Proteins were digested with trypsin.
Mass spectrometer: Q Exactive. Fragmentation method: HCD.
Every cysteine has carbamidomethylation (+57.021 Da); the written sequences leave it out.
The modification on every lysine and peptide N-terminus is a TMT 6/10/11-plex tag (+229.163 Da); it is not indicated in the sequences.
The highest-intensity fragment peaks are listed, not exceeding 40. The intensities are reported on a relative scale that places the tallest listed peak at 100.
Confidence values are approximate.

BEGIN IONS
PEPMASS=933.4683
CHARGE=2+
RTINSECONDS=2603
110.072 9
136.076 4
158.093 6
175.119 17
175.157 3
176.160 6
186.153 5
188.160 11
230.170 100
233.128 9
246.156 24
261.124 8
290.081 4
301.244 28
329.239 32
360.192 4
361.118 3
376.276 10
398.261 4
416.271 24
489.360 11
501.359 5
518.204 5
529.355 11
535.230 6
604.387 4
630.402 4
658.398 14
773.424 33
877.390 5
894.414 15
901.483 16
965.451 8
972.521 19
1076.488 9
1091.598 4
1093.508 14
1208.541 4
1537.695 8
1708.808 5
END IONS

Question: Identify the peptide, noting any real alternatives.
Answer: VSLEDQAPYVCEAR
Assignment confidence: 0.99

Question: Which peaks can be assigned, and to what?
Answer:
mz,ion
136.076,imm. Y
158.093,y1-NH3
175.119,y1
230.170,intact tag
233.128,internal-PY-CO
246.156,y2
261.124,internal-PY
290.081,internal-CE
301.244,a1
329.239,b1
360.192,internal-PYV
361.118,internal-CEA
398.261,b2-H2O
416.271,b2
501.359,a3
518.204,y4-NH3
529.355,b3
535.230,y4
630.402,a4
658.398,b4
773.424,b5
877.390,y7-NH3
894.414,y7
901.483,b6
965.451,y8
972.521,b7
1076.488,y9-NH3
1093.508,y9
1208.541,y10
1537.695,y13

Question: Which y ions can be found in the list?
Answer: y1, y2, y4, y7, y8, y9, y10 and y13.

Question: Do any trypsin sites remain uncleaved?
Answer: No missed cleavages.

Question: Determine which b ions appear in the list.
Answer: b1, b2, b3, b4, b5, b6 and b7.